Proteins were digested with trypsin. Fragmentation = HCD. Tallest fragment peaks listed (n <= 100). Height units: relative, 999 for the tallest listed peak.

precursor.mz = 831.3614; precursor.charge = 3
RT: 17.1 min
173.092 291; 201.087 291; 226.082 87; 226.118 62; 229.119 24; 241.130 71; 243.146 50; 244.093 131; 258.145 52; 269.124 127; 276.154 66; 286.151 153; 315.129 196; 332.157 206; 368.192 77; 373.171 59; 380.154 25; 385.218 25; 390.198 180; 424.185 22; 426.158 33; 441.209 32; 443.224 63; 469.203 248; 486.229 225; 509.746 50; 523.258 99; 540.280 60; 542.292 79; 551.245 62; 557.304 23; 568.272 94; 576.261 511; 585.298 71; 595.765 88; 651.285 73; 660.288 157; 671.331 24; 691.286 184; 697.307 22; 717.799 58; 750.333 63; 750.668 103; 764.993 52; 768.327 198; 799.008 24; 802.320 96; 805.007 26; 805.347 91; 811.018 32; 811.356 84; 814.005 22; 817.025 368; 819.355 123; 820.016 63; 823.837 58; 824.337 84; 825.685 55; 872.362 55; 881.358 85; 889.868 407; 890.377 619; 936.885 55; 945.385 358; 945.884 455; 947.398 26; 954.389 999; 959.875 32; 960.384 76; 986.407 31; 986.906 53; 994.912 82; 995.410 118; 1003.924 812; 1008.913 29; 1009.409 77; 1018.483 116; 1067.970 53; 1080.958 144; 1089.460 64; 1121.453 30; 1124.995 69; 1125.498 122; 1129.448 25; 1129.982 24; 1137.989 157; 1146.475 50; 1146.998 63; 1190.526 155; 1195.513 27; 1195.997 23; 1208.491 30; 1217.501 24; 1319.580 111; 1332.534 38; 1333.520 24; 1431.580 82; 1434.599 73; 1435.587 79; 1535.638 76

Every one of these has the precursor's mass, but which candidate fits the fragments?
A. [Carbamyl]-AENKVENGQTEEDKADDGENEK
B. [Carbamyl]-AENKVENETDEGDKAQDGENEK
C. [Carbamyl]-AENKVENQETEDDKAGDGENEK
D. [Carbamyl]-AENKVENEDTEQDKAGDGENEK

The answer is B, [Carbamyl]-AENKVENETDEGDKAQDGENEK. b and y ions matched to peaks: 12 for A, 24 for B, 13 for C and 19 for D.

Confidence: 0.98
Labelled peaks: 954.389 -> y17 2+, 1003.924 -> y18 2+, 890.377 -> y8, 576.261 -> y5, 945.884 -> y17-NH3 2+, 889.868 -> y16 2+, 945.385 -> y17-H2O 2+, 469.203 -> b4-NH3, 486.229 -> b4, 768.327 -> y14 2+, 315.129 -> internal AQD, 691.286 -> y6, 390.198 -> y3, 660.288 -> y12 2+, 1190.526 -> y11, 244.093 -> b2, 819.355 -> y7, 1125.498 -> y20 2+ 13C, 995.410 -> y18-NH3 2+, 1018.483 -> y9, 1319.580 -> y12, 750.668 -> y20 3+ 13C, 802.320 -> y7-NH3, 568.272 -> b5-NH3, 595.765 -> y11 2+, 226.082 -> b2-H2O, 881.358 -> y16-NH3 2+, 824.337 -> y15-NH3 2+, 811.356 -> b7-NH3, 994.912 -> y18-H2O 2+, 1535.638 -> y14, 651.285 -> y12-H2O 2+, 1434.599 -> y13, 585.298 -> b5, 1124.995 -> y20 2+, 276.154 -> y2, 443.224 -> internal DKAQ, 750.333 -> y20 3+, 373.171 -> y3-NH3, 823.837 -> y15-H2O 2+, 717.799 -> y13 2+, 825.685 -> precursor-NH3 3+, 872.362 -> y8-H2O, 1067.970 -> y19 2+, 258.145 -> y2-H2O, 509.746 -> y9 2+, 243.146 -> internal NK, 229.119 -> internal VE, 557.304 -> a5, 697.307 -> b6-NH3